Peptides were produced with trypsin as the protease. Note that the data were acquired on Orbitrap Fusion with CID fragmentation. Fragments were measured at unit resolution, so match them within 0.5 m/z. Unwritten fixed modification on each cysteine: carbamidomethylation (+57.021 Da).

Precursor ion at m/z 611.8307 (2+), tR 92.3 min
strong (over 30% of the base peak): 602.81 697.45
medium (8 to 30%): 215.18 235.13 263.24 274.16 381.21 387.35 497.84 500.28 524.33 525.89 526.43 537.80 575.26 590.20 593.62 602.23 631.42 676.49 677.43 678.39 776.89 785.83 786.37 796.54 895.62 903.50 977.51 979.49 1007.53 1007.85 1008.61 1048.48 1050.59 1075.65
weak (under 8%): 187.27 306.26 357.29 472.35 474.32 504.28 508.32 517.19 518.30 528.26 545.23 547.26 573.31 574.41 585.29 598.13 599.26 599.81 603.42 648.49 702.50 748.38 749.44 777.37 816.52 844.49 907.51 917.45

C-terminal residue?
The residue is arginine (R).

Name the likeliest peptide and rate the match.
TAFSNAMLLVR
ID confidence: 99%

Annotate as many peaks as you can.
274.16 [y2], 387.35 [y3], 500.28 [y4], 631.42 [y5], 702.50 [y6], 816.52 [y7], 903.50 [y8], 1050.59 [y9], 525.89 [y9 2+], 1048.48 [b10], 504.28 [b5-NH3], 575.26 [b6-NH3], 602.81 [parent-H2O 2+]